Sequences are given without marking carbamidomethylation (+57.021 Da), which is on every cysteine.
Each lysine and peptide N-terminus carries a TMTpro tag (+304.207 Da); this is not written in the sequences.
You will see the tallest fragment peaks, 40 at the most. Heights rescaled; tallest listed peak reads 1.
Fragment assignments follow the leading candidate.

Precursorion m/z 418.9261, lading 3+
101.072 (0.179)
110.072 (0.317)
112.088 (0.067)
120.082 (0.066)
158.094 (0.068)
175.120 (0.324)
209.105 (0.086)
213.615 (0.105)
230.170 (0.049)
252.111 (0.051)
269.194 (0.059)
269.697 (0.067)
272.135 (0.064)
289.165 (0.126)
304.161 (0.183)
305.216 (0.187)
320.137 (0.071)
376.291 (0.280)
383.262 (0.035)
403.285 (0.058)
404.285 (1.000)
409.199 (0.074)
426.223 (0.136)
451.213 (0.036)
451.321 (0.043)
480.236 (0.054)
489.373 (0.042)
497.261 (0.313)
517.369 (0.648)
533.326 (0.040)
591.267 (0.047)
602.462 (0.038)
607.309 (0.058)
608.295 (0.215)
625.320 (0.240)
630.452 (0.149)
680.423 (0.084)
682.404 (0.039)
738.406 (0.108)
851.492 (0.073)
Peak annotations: Q immonium 101.072, H immonium 110.072, R-NH3 immonium 112.088, y1-NH3 158.094, y1 175.120, internal AH 209.105, y3 2+ 213.615, internal HN 252.111, y2-NH3 272.135, y2 289.165, tag ion 305.216, a1 376.291, b1 404.285, y3-NH3 409.199, y3 426.223, y4-NH3 480.236, a2 489.373, y4 497.261, b2 517.369, a3 602.462, y5-NH3 608.295, y5 625.320, b3 630.452, y6 738.406, y7 851.492
Candidates, best first:
  VLLQAHNR (prob. 99%)
Chemical formula: C49[13C]7H96N16[15N]2O14 | Monoisotopic mass: 1253.7529 Da | Precursor error: +2.8 ppm | Share of listed intensity explained: 84% | Bond coverage: 7 of 7 | From protein: Solute carrier family 25 member 16 (Slc25a16, Q8C0K5)

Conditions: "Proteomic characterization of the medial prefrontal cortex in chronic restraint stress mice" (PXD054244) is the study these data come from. The biological material was derived from Mus musculus. Sample conditions: material: medial prefrontal cortex. Enzymatic digestion was performed using trypsin. Note that the instrument was Orbitrap Fusion Lumos.